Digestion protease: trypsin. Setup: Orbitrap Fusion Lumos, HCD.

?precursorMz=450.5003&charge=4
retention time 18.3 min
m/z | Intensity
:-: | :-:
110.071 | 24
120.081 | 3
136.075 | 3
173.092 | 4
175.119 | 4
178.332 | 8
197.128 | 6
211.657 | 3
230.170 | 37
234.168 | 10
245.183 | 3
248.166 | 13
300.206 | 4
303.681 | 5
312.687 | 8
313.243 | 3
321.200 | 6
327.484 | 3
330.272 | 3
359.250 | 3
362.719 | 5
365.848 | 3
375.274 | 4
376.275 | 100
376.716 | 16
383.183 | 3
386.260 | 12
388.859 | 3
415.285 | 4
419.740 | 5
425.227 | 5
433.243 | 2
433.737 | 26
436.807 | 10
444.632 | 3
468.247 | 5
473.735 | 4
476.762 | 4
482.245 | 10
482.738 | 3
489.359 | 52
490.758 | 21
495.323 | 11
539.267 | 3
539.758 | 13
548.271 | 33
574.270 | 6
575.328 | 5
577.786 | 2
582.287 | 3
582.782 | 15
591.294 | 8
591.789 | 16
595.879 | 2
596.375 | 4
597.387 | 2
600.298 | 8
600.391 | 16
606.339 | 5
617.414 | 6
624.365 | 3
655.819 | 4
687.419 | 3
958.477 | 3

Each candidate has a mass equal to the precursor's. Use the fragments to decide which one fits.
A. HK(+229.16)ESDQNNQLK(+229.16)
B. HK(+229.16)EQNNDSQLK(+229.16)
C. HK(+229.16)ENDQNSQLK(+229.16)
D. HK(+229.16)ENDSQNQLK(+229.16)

Option: B; peptide: HK(+229.16)EQNNDSQLK(+229.16). For the b and y ions, the match counts are 10 for A, 15 for B, 12 for C and 10 for D.

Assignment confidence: almost certain
Peaks accounted for: y1 at 376.275; y2 at 489.359; y2(2+) at 245.183; y3 at 617.414; b2 at 495.323; b2(2+) at 248.166; b3 at 624.365; b3(2+) at 312.687; b4(2+) at 376.716; b5(2+) at 433.737; b6(2+) at 490.758; b7(2+) at 548.271; b7(3+) at 365.848; b8(2+) at 591.789; b9(2+) at 655.819; y1-17 at 359.250; y3-17 at 600.391; y4-17 at 687.419; b3-18(2+) at 303.681; b5-17(2+) at 425.227; b6-17(2+) at 482.245; b7-18(2+) at 539.267; b7-17(2+) at 539.758; b8-18(2+) at 582.782; a3 at 596.375; imm(H) at 110.071; whole tag at 230.170